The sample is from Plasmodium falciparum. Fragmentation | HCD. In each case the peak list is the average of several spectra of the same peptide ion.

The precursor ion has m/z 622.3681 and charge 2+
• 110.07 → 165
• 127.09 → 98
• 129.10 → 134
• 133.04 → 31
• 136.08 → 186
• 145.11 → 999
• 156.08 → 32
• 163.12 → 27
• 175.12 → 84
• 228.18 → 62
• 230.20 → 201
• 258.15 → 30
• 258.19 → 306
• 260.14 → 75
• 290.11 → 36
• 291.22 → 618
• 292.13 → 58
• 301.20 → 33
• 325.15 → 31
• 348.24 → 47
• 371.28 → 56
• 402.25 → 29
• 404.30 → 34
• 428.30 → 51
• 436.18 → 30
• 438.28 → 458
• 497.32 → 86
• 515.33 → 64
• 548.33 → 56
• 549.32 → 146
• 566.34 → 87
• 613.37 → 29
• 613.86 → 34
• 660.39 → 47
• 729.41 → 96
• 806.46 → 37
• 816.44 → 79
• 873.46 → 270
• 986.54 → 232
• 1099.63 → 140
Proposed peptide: (itraq4)-IIGSYQFK(itraq4) [high]
Modifications: an iTRAQ 4-plex tag on the N-terminus and an iTRAQ 4-plex tag on K8
Chemical formula: C54[13C]6H94N12[15N]2O14
Matched intensity: 80%
Backbone bonds with an ion: 7 of 7
Annotated peaks: 291.22 [y1], 438.28 [y2], 566.34 [y3], 729.41 [y4], 816.44 [y5], 873.46 [y6], 986.54 [y7], 258.19 [b1], 371.28 [b2], 428.30 [b3], 515.33 [b4], 806.46 [b6], 548.33 [y3-18], 549.32 [y3-17], 497.32 [b4-18], 660.39 [b5-18], 230.20 [a1], 613.37 [parent-18^2], 613.86 [parent-17^2], 258.15 [int. IGS], 292.13 [int. YQ], 436.18 [int. GSYQ], 136.08 [Imm-Y], 145.11 [whole tag]